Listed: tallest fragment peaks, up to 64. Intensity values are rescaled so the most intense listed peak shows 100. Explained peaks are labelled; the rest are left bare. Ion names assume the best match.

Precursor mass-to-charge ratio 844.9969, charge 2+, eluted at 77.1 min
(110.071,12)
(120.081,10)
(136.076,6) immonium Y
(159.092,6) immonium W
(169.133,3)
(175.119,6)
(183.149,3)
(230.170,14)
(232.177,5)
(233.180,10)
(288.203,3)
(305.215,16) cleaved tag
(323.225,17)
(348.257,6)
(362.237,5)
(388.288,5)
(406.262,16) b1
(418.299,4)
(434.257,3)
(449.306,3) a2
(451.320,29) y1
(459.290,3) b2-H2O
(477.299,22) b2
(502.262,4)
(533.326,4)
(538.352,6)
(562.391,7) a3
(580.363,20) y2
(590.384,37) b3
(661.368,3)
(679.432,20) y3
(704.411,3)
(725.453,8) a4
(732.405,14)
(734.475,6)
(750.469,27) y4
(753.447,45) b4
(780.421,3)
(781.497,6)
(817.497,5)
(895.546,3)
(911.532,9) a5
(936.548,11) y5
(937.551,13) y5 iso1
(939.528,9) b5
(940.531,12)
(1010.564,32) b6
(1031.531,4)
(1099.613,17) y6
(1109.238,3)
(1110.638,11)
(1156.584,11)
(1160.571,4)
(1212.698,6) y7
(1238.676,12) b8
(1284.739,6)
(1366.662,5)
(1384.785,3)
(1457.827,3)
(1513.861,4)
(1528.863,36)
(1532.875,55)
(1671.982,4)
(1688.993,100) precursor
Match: [+304.2071]-TALYWAVEK[+304.2071]
Chance of being right: 99%
Also possible: none in contention
Modifications: a TMTpro tag on the N-terminus and a TMTpro tag on K9; Molecular formula: C68[13C]14H127N13[15N]4O20; Monoisotopic mass: 1687.9794 Da; Matched intensity: 59%; Bond coverage: 8 of 8; Species: Rattus norvegicus; Measured neutral mass: 1687.979 Da

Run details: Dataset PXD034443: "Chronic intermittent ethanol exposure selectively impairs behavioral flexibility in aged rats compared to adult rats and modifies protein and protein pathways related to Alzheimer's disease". organism=Rattus norvegicus. Sample conditions: material: hippocampus; time: aged (70 weeks old at start); tmt mix: ethanol gavage and water gavage rats; fraction: 14. The digesting enzyme was trypsin. Source instrument: Q Exactive HF.